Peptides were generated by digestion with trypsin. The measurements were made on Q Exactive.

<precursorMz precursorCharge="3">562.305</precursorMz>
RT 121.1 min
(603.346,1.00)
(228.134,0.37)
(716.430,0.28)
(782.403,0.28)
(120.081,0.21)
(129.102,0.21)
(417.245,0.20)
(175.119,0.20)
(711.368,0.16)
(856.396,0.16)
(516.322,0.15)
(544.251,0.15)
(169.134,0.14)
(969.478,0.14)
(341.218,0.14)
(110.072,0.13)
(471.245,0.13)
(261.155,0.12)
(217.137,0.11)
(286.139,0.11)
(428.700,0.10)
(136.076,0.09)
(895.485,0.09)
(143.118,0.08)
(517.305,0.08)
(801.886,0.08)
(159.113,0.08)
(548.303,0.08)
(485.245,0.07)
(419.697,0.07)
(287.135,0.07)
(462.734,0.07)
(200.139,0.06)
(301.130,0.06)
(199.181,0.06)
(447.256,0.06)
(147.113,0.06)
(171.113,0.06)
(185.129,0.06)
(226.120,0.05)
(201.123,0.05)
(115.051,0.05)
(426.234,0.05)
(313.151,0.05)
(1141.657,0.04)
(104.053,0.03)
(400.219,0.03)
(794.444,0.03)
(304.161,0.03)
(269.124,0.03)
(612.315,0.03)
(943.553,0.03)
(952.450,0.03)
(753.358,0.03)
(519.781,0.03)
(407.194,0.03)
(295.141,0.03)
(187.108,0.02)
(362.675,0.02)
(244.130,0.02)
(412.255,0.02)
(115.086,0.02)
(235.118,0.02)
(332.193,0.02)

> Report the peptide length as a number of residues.
A total of 14 residues.

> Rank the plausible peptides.
N(deam)KYHPTNLLSVIER
How sure: 95%

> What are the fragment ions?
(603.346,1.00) y5
(228.134,0.37) internal NL
(716.430,0.28) y6
(782.403,0.28) unassigned
(120.081,0.21) unassigned
(129.102,0.21) unassigned
(417.245,0.20) y3
(175.119,0.20) y1
(711.368,0.16) unassigned
(856.396,0.16) b7
(516.322,0.15) unassigned
(544.251,0.15) b4
(169.134,0.14) unassigned
(969.478,0.14) b8
(341.218,0.14) internal NLL
(110.072,0.13) immonium H
(471.245,0.13) unassigned
(261.155,0.12) unassigned
(217.137,0.11) unassigned
(286.139,0.11) unassigned
(428.700,0.10) b7++
(136.076,0.09) immonium Y
(895.485,0.09) unassigned
(143.118,0.08) unassigned
(517.305,0.08) unassigned
(801.886,0.08) unassigned
(159.113,0.08) internal SV-CO
(548.303,0.08) unassigned
(485.245,0.07) b8++
(419.697,0.07) b7-H2O++
(287.135,0.07) y2-NH3
(462.734,0.07) unassigned
(200.139,0.06) internal NL-CO
(301.130,0.06) internal YH
(199.181,0.06) unassigned
(447.256,0.06) unassigned
(147.113,0.06) unassigned
(171.113,0.06) unassigned
(185.129,0.06) unassigned
(226.120,0.05) b2-H2O
(201.123,0.05) internal LS
(115.051,0.05) unassigned
(426.234,0.05) internal PTNL
(313.151,0.05) internal PTN
(1141.657,0.04) y10
(104.053,0.03) unassigned
(400.219,0.03) y3-NH3
(794.444,0.03) unassigned
(304.161,0.03) y2
(269.124,0.03) unassigned
(612.315,0.03) unassigned
(943.553,0.03) y8
(952.450,0.03) b8-NH3
(753.358,0.03) unassigned
(519.781,0.03) unassigned
(407.194,0.03) b3
(295.141,0.03) internal PTN-H2O
(187.108,0.02) internal SV
(362.675,0.02) b6-H2O++
(244.130,0.02) b2
(412.255,0.02) unassigned
(115.086,0.02) unassigned
(235.118,0.02) internal HP
(332.193,0.02) unassigned

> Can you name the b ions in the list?
b2, b3, b4, b7 and b8.

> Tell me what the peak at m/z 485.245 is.
That's b8++ at m/z 485.245, in other words the first 8 residues (NKYHPTNL), charge 2+.